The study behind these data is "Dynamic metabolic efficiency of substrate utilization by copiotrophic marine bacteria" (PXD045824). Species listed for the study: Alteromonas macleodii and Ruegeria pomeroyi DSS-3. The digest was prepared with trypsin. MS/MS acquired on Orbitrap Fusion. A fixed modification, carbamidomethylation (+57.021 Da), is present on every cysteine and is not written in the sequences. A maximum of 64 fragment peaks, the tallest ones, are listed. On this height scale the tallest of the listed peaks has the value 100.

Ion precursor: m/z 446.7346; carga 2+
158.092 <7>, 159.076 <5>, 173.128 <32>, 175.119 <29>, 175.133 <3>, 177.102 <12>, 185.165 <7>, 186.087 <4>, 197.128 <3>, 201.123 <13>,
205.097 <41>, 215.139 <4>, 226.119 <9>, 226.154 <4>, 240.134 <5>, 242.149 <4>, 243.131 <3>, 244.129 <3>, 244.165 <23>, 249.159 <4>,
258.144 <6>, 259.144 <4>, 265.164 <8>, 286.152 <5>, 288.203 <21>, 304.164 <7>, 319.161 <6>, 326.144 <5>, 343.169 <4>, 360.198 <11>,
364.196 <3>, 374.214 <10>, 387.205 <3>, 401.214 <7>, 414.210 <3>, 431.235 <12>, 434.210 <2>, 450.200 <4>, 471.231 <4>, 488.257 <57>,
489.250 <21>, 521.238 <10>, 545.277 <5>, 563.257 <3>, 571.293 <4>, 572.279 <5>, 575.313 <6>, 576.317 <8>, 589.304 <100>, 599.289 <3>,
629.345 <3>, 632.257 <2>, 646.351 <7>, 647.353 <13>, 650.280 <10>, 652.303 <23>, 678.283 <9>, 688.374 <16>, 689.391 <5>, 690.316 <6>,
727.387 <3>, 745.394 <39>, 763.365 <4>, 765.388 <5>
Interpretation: FGVTGAGQR
Match confidence: 0.99
Mods: none; Calculated monoisotopic mass: 891.4563 Da; Error: -1.8 ppm; Bond coverage: 7 of 8; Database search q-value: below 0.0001; From protein: Serine protease, subtilase family (SPOA0205, Q5LL24); Residues: 153-161
Identified fragments:
ion	m/z
y1	175.119
y3	360.198
y4	431.235
y5	488.257
y6	589.304
y7	688.374
y8	745.394
b2	205.097
b3	304.164
y1-NH3	158.092
y3-NH3	343.169
y4-NH3	414.210
y5-NH3	471.231
y6-H2O	571.293
y8-H2O	727.387
y8-H2O^2	364.196
b3-H2O	286.152
b4-H2O	387.205
b7-H2O	572.279
a2	177.102
internal TG	159.076
internal VT-CO	173.128
internal GQ	186.087
internal VT	201.123
internal GVT-H2O	240.134
internal GVT	258.144